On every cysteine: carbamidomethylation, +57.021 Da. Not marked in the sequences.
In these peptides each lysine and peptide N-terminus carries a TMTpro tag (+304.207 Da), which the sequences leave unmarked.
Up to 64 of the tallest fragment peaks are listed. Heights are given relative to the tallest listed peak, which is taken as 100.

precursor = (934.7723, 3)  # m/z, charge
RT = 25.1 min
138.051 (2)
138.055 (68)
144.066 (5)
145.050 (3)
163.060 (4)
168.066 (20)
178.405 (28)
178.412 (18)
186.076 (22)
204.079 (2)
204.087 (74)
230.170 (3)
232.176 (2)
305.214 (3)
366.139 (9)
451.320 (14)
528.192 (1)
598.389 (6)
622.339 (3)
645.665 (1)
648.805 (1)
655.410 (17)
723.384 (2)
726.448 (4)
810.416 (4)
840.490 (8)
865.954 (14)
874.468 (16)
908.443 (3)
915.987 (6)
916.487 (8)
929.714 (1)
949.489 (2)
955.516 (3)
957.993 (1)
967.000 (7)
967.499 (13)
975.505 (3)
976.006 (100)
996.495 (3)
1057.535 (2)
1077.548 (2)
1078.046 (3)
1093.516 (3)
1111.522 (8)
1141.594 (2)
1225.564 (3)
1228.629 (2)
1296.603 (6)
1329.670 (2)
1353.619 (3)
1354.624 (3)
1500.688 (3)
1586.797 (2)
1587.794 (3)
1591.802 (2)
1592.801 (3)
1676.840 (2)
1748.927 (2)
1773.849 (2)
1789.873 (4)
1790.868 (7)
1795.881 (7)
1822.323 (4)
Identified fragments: {"HexNAc fragment": 138.055, "HexNAc fragment": 144.066, "HexNAc-2H2O": 168.066, "HexNAc-H2O": 186.076, "HexNAc": 204.087, "cleaved tag": 305.214, "HexHexNAc": 366.139, "y1": 451.320, "Hex2HexNAc": 528.192, "y2": 598.389, "y3": 655.410, "y4": 726.448, "y5": 840.490, "Y0^2": 874.468, "b5": 908.443, "y6": 955.516, "Y1^2": 976.006, "Y2^2": 1077.548, "Y2^2+i": 1078.046, "b7": 1093.516, "y7": 1141.594, "y8": 1228.629, "y9": 1329.670}
Sequence: N(+1054.37)TSWDNAGFK (confidence 0.90)
PTMs: an N-glycan of composition HexNAc2Hex4 on N1
Calculated mass: 2801.2887 Da
Bonds covered: 9 of 9
From protein: Disintegrin and metalloproteinase domain-containing protein 17 (ADAM17, P78536)
Position in protein: 264-273
Neutral mass: 2801.295 Da

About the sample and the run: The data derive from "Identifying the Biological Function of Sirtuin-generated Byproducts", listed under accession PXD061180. The sample comes from Homo sapiens. Conditions of this sample: strain: HCT116; material: cell lysate; extract: soluble fraction after 48-58 °C heat gradient; multiplexed treatments: water control, O-acetyl-ADP-ribose, ADP-ribose, nicotinamide, NAD, AMP (1 mM each). Proteins were digested with trypsin. The instrument in this experiment was Orbitrap Fusion Lumos; ions were fragmented by HCD.